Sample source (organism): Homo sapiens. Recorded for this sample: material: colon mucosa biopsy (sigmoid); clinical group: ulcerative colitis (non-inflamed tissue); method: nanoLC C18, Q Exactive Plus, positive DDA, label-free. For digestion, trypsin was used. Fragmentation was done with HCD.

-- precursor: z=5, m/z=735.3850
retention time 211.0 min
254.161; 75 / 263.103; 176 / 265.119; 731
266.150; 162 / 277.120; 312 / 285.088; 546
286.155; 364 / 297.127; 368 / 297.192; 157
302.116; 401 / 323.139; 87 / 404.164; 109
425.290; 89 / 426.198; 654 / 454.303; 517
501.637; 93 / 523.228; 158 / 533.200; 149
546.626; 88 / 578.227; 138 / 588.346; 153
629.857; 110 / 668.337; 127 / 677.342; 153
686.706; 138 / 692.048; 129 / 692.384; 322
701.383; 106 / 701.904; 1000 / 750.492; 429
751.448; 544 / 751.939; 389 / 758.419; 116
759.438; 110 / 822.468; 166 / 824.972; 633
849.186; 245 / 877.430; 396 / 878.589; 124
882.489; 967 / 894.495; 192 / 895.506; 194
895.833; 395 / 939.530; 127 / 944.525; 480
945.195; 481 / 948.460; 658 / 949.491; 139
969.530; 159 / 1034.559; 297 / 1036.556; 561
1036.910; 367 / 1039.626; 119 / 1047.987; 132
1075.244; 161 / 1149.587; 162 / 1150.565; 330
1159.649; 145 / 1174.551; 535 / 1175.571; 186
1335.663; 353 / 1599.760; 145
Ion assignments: {"265.119": "b(2)", "297.192": "int(KPA)", "425.290": "int(KPAK)", "426.198": "int(PNVD)", "454.303": "y(4)", "578.227": "int(WDFE)", "588.346": "y(10)++", "692.048": "y(19)+++", "701.904": "y(13)++", "750.492": "y(7)", "751.448": "y(14)++", "824.972": "y(15)++", "878.589": "y(8)", "882.489": "y(16)++", "895.506": "y(24)+++", "895.833": "y(24)+++ M+1", "944.525": "y(25)+++", "1036.556": "y(27)+++", "1599.760": "b(12)"}
Assignment: TYWDFEFPRPFLPNVDFVGGLHC(+57.02)KPAKPLPK
How sure: fairly confident, 90%
Molecular formula: C177H254N42O42S
Calculated monoisotopic mass: 3671.8752 Da
Mass error: +3.7 ppm
Bonds covered: 13 of 30
Measured neutral mass: 3671.889 Da
Order taken from the database: T1-Y2, W3-D4, F5-E6, P8-L12, P13-V15, G19-L21, H22-C23, P25-K27, P28-K31